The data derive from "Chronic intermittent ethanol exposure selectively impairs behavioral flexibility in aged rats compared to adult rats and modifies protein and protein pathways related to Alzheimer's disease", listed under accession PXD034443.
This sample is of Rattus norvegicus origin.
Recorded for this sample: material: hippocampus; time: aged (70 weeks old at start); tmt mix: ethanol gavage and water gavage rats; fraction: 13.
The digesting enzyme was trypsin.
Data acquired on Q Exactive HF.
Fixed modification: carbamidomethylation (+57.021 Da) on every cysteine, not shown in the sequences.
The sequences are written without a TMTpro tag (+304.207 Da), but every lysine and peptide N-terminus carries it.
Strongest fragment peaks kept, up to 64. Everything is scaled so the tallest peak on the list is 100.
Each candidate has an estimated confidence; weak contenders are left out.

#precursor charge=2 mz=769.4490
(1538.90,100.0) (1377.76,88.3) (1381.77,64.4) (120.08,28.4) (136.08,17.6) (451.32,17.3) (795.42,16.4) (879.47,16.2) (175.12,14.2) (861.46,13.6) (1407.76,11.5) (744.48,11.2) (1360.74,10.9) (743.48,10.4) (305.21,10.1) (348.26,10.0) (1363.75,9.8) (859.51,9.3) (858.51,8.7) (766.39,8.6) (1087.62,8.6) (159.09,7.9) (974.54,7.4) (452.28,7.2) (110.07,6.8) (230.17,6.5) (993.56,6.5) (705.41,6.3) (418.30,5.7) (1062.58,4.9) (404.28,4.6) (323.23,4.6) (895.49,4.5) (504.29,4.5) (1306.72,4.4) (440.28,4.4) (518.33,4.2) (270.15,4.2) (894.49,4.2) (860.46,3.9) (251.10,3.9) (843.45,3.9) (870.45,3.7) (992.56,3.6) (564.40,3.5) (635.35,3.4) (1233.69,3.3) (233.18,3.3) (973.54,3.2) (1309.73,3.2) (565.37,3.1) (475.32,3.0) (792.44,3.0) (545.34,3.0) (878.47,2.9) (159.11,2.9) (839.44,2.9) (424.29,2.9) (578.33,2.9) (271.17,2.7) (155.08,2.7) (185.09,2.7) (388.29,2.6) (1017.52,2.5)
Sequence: FIDDVVSAVLR, 99%
Calculated mass: 1536.8836 Da | Precursor error: -0.1 ppm | Matched intensity: 21% | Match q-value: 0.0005 | Precursor neutral mass: 1536.883 Da | Order taken from the database: S7-L10
Interpreted peaks: 120.08 = F immonium, 175.12 = y1, 271.17 = y2-NH3, 305.21 = whole tag, 424.29 = a1, 452.28 = b1, 545.34 = y5, 565.37 = b2, 743.48 = y7, 795.42 = b4, 858.51 = y8, 859.51 = y8 13C, 894.49 = b5, 895.49 = b5 13C, 973.54 = y9, 993.56 = b6, 1062.58 = b7-H2O